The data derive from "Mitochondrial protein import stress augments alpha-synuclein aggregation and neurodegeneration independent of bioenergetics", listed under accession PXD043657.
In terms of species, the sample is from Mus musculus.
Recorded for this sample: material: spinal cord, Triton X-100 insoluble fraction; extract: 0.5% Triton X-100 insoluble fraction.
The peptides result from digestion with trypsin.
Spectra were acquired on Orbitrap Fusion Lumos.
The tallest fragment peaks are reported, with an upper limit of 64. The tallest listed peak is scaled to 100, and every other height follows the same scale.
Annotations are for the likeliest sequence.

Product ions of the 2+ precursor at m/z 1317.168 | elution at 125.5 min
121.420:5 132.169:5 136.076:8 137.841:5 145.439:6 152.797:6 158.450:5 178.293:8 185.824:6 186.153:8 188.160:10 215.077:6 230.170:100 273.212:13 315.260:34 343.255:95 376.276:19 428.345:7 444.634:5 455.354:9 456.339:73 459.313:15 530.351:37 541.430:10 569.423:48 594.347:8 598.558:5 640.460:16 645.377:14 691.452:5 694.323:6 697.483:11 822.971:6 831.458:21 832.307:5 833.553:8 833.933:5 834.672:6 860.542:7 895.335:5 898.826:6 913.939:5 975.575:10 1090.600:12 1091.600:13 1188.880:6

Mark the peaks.
- y1, 376.276
- y3, 594.347
- b1, 343.255
- b2, 456.339
- b3, 569.423
- b4, 640.460
- b5, 697.483
- b6, 860.542
- b7, 975.575
- b8, 1090.600
- y2-CH4SO, 459.313
- y3-CH4SO, 530.351
- y4-CH4SO, 645.377
- y5-CH4SO, 831.458
- a1, 315.260
- a2, 428.345
- a3, 541.430
- Imm-Y, 136.076
- tag ion, 230.170
- b8 M+1, 1091.600

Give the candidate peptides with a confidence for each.
[TMT6plex]-LLLAGYDDFNC[Carbamidomethyl]NIWDAM[Oxidation]K[TMT6plex]
Certainty: 99%

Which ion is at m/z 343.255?
That's b1 at m/z 343.255, in other words the first residue (L), charge 1+.

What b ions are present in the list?
b1, b2, b3, b4, b5, b6, b7 and b8.

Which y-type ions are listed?
y1 and y3.